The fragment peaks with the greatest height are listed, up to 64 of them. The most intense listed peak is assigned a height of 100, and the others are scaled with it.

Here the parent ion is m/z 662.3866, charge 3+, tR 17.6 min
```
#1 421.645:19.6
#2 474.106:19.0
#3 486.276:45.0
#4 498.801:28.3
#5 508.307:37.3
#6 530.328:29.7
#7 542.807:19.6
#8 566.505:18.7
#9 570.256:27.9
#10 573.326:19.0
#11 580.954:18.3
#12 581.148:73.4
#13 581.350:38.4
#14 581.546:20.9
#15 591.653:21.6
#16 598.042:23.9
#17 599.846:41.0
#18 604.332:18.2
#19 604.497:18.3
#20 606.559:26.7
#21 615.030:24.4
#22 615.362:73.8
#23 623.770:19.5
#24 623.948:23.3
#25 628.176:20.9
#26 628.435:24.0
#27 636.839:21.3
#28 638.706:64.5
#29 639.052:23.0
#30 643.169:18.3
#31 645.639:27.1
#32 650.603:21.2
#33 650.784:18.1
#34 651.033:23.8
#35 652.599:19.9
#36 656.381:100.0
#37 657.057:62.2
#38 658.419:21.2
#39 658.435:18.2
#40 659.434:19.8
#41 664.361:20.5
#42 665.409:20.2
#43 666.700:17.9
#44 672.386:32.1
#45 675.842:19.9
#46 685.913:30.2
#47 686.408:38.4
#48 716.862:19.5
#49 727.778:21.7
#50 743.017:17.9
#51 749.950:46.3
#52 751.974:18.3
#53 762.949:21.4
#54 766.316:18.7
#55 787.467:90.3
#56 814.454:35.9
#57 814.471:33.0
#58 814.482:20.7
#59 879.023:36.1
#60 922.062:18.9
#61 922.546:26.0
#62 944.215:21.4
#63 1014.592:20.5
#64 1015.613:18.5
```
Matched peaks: 530.328 y4; 658.419 y5 +K; 787.467 y6 +E; 1014.592 y8 +QV; 685.913 y11^2 +KLD; 749.950 y12^2 +K; 814.471 y13^2 +E; 638.706 y16^3 +ASK; 486.276 b9^2; 599.846 b11^2 +QV; 664.361 b12^2 +E; 498.801 y8-H2O^2; 656.381 parent-H2O^3
Putative IDs:
#1 AASKEKKLDQVEKELLR [highly likely]
Mods: none
Elemental formula: C86H153N25O28
Theoretical neutral mass: 1984.1317 Da
Explained intensity: 30%
Backbone bonds with an ion: 8 of 16
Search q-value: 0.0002
Protein: ATP synthase peripheral stalk subunit OSCP, mitochondrial (Atp5po, Q9DB20)
Observed mass: 1984.138 Da
Order not shown by the fragments: A2-K4, K7-D9, Q10-V11, E14-R17

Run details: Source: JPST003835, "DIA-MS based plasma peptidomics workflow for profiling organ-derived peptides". Taxon: Mus musculus. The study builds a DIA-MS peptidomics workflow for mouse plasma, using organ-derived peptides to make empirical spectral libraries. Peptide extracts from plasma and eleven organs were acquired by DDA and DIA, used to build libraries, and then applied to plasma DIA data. The sample: material: liver; extract: endogenous peptide extract. Prep note: protease digestion skipped. Acquisition instrument: timsTOF HT.